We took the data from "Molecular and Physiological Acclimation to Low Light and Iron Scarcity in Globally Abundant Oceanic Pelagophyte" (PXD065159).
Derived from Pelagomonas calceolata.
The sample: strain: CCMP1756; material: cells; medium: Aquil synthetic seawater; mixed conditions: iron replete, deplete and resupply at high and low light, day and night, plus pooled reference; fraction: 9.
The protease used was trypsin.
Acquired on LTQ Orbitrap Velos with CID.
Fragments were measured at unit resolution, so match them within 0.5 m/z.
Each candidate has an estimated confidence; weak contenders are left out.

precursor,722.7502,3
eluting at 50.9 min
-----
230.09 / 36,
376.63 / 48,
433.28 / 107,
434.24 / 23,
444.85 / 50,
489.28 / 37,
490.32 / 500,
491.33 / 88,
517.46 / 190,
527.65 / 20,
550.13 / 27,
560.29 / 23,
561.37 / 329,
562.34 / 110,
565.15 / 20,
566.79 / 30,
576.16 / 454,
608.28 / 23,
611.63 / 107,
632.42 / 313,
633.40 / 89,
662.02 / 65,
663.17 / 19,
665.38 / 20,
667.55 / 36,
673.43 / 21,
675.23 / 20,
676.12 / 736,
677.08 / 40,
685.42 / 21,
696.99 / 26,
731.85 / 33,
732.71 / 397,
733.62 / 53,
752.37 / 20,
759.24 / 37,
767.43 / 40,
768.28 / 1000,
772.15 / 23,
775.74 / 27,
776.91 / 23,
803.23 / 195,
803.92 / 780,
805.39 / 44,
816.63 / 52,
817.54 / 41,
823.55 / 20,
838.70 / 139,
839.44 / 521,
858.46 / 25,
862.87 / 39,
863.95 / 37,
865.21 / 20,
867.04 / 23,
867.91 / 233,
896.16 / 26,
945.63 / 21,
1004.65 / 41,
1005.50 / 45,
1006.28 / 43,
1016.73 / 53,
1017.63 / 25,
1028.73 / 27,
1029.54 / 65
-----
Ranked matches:
1. [+229.1629]-TK[+229.1629]AEFDAELAAAGGK[+229.1629]: firm
Modified residues: a TMT 6/10/11-plex tag on the N-terminus, a TMT 6/10/11-plex tag on K2 and a TMT 6/10/11-plex tag on K15
Calculated monoisotopic mass: 2165.2301 Da
Observed mass: 2165.229 Da
Residues whose order the peaks leave open: T1-E4, F5-D6
Fragment assignments:
y2	433.28
y2 isotope	434.24
b4 2+	444.85
y3	490.32
y3 isotope	491.33
y4	561.37
y4 isotope	562.34
b6 2+	576.16
b7 2+	611.63
y5	632.42
y5 isotope	633.40
b8 2+	676.12
y6-H2O	685.42
b9 2+	732.71
b10 2+	768.28
b11 2+	803.92
y7	816.63
b12 2+	839.44
b13 2+	867.91
b14 2+	896.16
y8	945.63
y9	1016.73